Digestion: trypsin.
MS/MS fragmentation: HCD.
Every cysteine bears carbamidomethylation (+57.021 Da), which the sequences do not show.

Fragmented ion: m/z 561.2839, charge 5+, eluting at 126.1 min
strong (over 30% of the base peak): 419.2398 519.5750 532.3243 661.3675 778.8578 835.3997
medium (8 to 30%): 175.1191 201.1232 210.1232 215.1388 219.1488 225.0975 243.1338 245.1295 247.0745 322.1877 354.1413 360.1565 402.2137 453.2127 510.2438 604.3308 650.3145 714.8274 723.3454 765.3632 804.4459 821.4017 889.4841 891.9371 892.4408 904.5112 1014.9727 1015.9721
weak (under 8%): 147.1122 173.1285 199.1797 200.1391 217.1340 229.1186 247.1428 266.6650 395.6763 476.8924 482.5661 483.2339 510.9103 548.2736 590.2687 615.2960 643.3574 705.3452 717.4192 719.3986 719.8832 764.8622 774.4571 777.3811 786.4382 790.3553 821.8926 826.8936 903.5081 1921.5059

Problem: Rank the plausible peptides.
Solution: SHEVHEALTSHAEQILMDLELPFR
Probability correct: 99%

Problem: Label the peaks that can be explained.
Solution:
y1 175.1191
internal EV-CO 201.1232
y3(2+) 210.1232
internal LT 215.1388
b2 225.0975
internal EV 229.1186
internal LE 243.1338
internal LM 245.1295
internal MD 247.0745
y4(2+) 266.6650
y2 322.1877
b3 354.1413
b6(2+) 360.1565
b7(2+) 395.6763
y3-NH3 402.2137
y3 419.2398
b4 453.2127
b13(3+) 476.8924
b14(3+) 519.5750
y4 532.3243
b5 590.2687
y5-H2O 643.3574
b12(2+) 650.3145
y5 661.3675
b13(2+) 714.8274
y6 774.4571
b14(2+) 778.8578
b7 790.3553
b15-NH3(2+) 826.8936
b15(2+) 835.3997
y7 889.4841
b16(2+) 891.9371
b16(2+) isotope 892.4408
b18(2+) 1014.9727

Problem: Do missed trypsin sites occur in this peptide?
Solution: Missed cleavages: none.